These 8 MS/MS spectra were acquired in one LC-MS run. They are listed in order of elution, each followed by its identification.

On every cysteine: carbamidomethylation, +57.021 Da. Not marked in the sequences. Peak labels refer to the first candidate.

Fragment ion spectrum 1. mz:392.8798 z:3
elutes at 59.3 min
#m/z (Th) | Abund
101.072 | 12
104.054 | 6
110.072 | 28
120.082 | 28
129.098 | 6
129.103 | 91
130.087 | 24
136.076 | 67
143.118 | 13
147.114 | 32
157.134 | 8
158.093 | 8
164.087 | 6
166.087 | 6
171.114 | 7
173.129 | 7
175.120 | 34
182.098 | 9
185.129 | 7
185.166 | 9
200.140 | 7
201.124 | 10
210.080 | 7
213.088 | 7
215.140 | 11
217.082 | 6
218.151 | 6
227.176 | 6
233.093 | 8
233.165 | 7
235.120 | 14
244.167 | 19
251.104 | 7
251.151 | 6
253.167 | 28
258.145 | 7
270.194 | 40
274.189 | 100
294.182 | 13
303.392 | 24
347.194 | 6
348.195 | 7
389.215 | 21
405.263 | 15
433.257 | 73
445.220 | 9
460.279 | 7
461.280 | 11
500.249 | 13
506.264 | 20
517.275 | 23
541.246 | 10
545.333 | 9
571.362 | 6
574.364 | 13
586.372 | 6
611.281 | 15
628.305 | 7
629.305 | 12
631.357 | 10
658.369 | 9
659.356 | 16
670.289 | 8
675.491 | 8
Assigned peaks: 101.07 is Q immonium; 136.08 is Y immonium; 158.09 is y1-NH3; 175.12 is y1; 253.17 is b2-NH3; 270.19 is b2; 274.19 is y2; 389.22 is y3; 405.26 is a3; 433.26 is b3; 500.25 is y4-NH3; 517.28 is y4; 628.31 is y5-H2O; 629.31 is y5-H2O M+1; 631.36 is a5; 659.36 is b5
First choice: LRYPEQDVR picked at isotope +1
Chance of being right: 0.99
Other contenders: none found
Mods: none
Share of listed intensity explained: 45%
Taxon: Drosophila melanogaster
Observed mass: 1175.618 Da (M+1 peak)

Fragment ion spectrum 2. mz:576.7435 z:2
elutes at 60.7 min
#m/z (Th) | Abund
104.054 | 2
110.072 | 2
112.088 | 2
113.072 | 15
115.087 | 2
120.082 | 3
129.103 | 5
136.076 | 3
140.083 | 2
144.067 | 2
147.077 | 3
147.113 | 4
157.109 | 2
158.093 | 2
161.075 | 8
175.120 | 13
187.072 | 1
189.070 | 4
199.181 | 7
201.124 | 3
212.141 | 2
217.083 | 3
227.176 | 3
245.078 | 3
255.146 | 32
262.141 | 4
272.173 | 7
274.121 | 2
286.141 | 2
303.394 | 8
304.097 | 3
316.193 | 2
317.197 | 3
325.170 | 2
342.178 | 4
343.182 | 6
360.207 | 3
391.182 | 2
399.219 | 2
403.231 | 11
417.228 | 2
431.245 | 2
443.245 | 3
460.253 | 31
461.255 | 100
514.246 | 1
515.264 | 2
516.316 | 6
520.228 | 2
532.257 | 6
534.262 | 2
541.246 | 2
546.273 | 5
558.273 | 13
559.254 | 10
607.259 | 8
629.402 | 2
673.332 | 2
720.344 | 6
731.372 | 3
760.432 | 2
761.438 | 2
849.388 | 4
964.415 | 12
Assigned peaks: 104.05 is M immonium; 129.10 is y1-H2O; 147.11 is y1; 161.08 is a2; 189.07 is b2; 262.14 is y2; 304.10 is b3; 391.18 is y3; 520.23 is y4; 607.26 is y5; 720.34 is y6; 849.39 is y7; 964.42 is y8
First choice: GMDELSEEDK
Chance of being right: 0.90
Other contenders: none found
Mods: none
Mass error: +6.3 ppm
Share of listed intensity explained: 15%
Observed mass: 1151.472 Da
Cleavage: one end was not made by the enzyme

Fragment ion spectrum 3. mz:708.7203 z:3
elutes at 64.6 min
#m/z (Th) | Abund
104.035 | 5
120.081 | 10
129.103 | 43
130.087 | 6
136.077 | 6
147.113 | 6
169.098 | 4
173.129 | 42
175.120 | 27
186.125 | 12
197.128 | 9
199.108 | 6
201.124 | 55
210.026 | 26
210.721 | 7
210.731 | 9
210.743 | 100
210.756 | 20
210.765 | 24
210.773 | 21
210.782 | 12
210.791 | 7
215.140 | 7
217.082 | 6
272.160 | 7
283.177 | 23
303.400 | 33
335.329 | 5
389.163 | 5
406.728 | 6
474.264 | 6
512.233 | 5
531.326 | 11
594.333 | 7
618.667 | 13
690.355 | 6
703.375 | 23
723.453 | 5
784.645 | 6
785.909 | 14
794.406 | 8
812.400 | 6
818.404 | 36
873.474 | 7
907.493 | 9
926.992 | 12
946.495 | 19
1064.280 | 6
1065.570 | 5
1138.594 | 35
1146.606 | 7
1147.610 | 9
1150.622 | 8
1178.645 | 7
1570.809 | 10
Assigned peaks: 173.13 is a2; 175.12 is y1; 201.12 is b2; 272.16 is b3; 283.18 is internal PGK; 512.23 is internal PVDAE; 531.33 is y4; 703.38 is y6; 785.91 is y14^2; 818.40 is y7; 926.99 is y17^2; 946.50 is y8; 1065.57 is b11; 1178.65 is b12; 1570.81 is y14
First choice: SLAPGKPVDAEIKN[Deamidated]GDKVER
Chance of being right: 0.90
Other contenders: none found
Mods: deamidation on N14
Mass error: +7.9 ppm
Share of listed intensity explained: 36%
Taxon: Drosophila melanogaster
Observed mass: 2123.139 Da

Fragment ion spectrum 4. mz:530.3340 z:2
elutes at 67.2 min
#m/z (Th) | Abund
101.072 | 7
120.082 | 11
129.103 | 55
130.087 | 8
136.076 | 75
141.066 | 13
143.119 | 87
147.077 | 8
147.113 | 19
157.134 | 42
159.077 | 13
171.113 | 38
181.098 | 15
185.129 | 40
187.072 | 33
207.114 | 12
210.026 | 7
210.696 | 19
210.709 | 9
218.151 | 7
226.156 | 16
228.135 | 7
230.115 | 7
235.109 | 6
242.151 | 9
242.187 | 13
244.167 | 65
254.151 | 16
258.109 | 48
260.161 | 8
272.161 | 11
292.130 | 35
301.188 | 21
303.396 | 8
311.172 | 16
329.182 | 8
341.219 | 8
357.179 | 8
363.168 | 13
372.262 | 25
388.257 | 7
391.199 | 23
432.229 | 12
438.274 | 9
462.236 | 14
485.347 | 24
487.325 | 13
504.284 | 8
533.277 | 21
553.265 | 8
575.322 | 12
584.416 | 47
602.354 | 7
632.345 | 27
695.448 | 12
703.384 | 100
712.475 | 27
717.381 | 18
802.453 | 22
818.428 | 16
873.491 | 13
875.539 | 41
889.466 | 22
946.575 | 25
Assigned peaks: 101.07 is Q immonium; 129.10 is y1-H2O; 130.09 is y1-NH3; 136.08 is Y immonium; 147.11 is y1; 157.13 is a2; 185.13 is b2; 226.16 is y2-H2O; 244.17 is y2; 341.22 is internal QVL; 363.17 is internal AYQ; 372.26 is y3; 391.20 is internal YQV; 438.27 is y7^2; 462.24 is internal AYQV; 485.35 is y4; 504.28 is internal YQVL; 575.32 is b5; 584.42 is y5; 695.45 is y6-NH3; 712.48 is y6; 875.54 is y7; 946.58 is y8
First choice: IAYQVLKPK
Chance of being right: 0.99
Other contenders: none found
Mods: none
Mass error: +4.4 ppm
Share of listed intensity explained: 44%
Taxon: Drosophila melanogaster
Observed mass: 1058.653 Da
Cleavage: one end was not made by the enzyme

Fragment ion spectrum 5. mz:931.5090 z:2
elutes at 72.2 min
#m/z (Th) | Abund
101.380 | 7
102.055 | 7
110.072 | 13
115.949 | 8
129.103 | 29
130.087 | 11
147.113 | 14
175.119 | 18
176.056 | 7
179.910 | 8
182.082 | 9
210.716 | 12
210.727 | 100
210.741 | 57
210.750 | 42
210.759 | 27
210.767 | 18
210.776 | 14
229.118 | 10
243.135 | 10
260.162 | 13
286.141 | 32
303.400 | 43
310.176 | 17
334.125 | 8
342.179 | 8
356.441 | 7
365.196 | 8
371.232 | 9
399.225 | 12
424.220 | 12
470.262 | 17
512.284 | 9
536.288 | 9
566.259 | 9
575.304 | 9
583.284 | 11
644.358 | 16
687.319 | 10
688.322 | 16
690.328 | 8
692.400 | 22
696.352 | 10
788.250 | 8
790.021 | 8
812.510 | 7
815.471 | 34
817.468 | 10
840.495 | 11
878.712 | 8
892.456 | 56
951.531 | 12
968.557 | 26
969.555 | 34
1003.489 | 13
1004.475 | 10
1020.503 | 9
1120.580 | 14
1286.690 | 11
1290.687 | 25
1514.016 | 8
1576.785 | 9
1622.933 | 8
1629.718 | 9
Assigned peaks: 129.10 is y1-H2O; 130.09 is y1-NH3; 147.11 is y1; 310.18 is y2; 424.22 is y3; 840.50 is b8; 892.46 is y8; 951.53 is b9-NH3; 968.56 is b9; 969.56 is b9 M+1; 1003.49 is y9-NH3; 1020.50 is y9
First choice: KTVNQGIVQPGSNLNYK picked at isotope +2
Chance of being right: 0.90
Other contenders: none found
Mods: none
Share of listed intensity explained: 23%
Taxon: Drosophila melanogaster
Observed mass: 1861.003 Da (M+2 peak)

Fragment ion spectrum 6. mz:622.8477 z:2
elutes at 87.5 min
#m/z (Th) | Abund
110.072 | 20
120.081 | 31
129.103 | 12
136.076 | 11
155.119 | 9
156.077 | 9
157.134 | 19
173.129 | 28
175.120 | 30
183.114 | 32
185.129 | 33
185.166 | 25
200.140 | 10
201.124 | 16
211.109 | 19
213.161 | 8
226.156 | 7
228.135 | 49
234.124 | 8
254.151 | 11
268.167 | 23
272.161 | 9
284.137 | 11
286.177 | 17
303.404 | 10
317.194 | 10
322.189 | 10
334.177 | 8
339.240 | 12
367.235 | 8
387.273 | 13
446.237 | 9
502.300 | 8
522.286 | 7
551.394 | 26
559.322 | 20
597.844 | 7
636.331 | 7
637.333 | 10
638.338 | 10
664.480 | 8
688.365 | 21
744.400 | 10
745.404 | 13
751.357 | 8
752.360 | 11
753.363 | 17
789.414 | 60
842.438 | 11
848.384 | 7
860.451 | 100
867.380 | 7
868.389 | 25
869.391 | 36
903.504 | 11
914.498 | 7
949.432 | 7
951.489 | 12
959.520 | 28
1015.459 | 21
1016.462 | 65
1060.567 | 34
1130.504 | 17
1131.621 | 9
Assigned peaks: 157.13 is a2; 175.12 is y1; 185.13 is b2; 254.15 is internal ATV-H2O; 268.17 is b3-H2O; 272.16 is internal ATV; 286.18 is b3; 317.19 is y3; 367.24 is b4-H2O; 446.24 is y4; 559.32 is y5; 688.37 is y6; 789.41 is y7; 842.44 is y8-H2O; 860.45 is y8; 959.52 is y9; 1060.57 is y10
First choice: IATVATEIEAAR
Chance of being right: 0.99
Other contenders: none found
Mods: none
Mass error: +2.9 ppm
Share of listed intensity explained: 38%
Observed mass: 1243.681 Da
Cleavage: one end was not made by the enzyme

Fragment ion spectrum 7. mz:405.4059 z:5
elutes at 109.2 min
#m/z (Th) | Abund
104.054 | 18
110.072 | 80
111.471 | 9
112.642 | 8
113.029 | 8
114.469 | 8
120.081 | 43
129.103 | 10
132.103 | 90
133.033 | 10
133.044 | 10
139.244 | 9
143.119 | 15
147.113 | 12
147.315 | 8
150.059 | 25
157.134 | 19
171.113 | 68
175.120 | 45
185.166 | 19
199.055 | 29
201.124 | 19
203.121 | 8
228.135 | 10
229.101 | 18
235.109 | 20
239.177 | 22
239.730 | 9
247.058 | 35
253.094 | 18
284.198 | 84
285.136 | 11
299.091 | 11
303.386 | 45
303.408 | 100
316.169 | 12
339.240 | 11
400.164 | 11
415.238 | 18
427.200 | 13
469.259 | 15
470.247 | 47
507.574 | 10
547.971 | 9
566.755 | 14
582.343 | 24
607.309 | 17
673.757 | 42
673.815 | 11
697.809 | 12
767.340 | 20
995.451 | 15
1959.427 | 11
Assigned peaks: 104.05 is M immonium; 110.07 is H immonium; 120.08 is F immonium; 133.04 is C(cam) immonium; 143.12 is a2; 171.11 is b2; 175.12 is y1; 253.09 is internal HD; 284.20 is b3; 285.14 is internal FH; 316.17 is internal ALM; 400.16 is internal DFH; 415.24 is b4; 427.20 is y10^3; 470.25 is y4; 566.76 is y9^2; 607.31 is y5; 697.81 is y11^2; 767.34 is y6; 995.45 is y8
First choice: VALMVIDFHDICHGTHR picked at isotope +2
Chance of being right: 0.99
Other contenders: none found
Mods: only the fixed ones
Share of listed intensity explained: 45%
Taxon: Drosophila melanogaster
Observed mass: 2021.993 Da (M+2 peak)

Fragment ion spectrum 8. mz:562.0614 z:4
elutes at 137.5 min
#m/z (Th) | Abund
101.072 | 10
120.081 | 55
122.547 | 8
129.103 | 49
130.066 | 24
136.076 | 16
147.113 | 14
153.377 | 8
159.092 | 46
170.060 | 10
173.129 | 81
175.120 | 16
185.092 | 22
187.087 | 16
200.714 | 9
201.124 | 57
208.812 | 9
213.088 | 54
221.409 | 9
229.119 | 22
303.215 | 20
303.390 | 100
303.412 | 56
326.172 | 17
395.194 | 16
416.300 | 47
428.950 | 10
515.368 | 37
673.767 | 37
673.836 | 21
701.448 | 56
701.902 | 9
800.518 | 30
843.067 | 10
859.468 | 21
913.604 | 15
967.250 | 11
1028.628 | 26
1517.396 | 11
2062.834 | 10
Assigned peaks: 159.09 is W immonium; 173.13 is a2; 175.12 is y1; 185.09 is internal SP; 201.12 is b2; 213.09 is internal PD; 229.12 is internal DL; 303.22 is y2; 326.17 is internal PDL; 395.19 is b4-H2O; 416.30 is y3; 515.37 is y4; 701.45 is y5; 701.90 is y11^2; 800.52 is y6; 859.47 is y14^2; 913.60 is y7; 1028.63 is y8
First choice: LSPDLSLDDMKDIVWVIKR picked at isotope +2
Chance of being right: 0.99
Other contenders: none found
Mods: none
Share of listed intensity explained: 54%
Taxon: Drosophila melanogaster
Observed mass: 2244.216 Da (M+2 peak)

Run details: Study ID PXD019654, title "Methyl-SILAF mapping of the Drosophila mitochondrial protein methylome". The specimen is from Drosophila melanogaster. Proteins were digested with trypsin. Spectra were acquired by HCD fragmentation.